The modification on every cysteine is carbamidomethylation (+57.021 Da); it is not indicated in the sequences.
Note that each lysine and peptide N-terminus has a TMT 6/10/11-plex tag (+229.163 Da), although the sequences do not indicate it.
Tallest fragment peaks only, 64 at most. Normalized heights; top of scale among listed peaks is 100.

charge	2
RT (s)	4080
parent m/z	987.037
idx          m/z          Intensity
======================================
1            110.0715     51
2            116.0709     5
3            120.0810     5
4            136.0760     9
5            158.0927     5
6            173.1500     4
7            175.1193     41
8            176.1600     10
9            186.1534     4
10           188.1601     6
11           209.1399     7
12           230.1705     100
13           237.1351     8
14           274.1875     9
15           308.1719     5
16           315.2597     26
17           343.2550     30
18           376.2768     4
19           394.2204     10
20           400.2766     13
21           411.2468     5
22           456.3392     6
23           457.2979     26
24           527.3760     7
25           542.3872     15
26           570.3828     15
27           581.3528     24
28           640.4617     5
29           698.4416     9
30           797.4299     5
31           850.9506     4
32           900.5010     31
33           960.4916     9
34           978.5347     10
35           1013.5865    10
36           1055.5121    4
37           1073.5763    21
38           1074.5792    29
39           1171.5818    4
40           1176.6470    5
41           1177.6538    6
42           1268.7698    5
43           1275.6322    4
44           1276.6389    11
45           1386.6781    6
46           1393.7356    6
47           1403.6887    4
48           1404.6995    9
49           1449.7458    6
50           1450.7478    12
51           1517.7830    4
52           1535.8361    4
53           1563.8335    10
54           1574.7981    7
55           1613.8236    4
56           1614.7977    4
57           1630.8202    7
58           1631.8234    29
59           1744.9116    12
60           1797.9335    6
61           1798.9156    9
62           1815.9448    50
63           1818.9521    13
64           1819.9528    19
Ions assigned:
110.0715  immonium H
136.0760  immonium Y
158.0927  y1-NH3
175.1193  y1
209.1399  internal HV-CO
230.1705  intact tag
237.1351  internal HV
274.1875  y2
308.1719  internal GLH
315.2597  a1
343.2550  b1
394.2204  y3-NH3
400.2766  b2
411.2468  y3
457.2979  b3
542.3872  a4
570.3828  b4
581.3528  y5
698.4416  b5
797.4299  y7
900.5010  b7
960.4916  y8
1013.5865  b8
1073.5763  y9
1074.5792  y9 13C
1171.5818  y10-NH3
1176.6470  b9
1177.6538  b9 13C
1275.6322  y11
1386.6781  y12-NH3
1403.6887  y12
1449.7458  b12
1630.8202  y15
Putative peptide: LGGIQSDIYSEGLHVR
Confidence: 99%
Also possible: none in contention
Chemical formula: C84[13C]4H142N23[15N]O27
Theoretical neutral mass: 1972.0581 Da
Bonds covered: 13 of 15
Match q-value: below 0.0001
Protein: Prohibitin (Phb2, A8DYI6)
Position in protein: 57-72
Protein's organism: Drosophila melanogaster
Observed mass: 1972.059 Da
Stretches of unproven order: S6-D7, S10-E11

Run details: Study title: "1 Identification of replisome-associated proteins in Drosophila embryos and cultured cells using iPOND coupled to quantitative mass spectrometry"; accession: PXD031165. The biological source of the sample is Drosophila melanogaster. Recorded for this sample: extract: iPOND streptavidin pull-down of EdU-labelled nascent chromatin; multiplexed conditions: EdU pulse and thymidine chase replicates. The enzyme used for digestion was trypsin. Peptide fragmentation: HCD.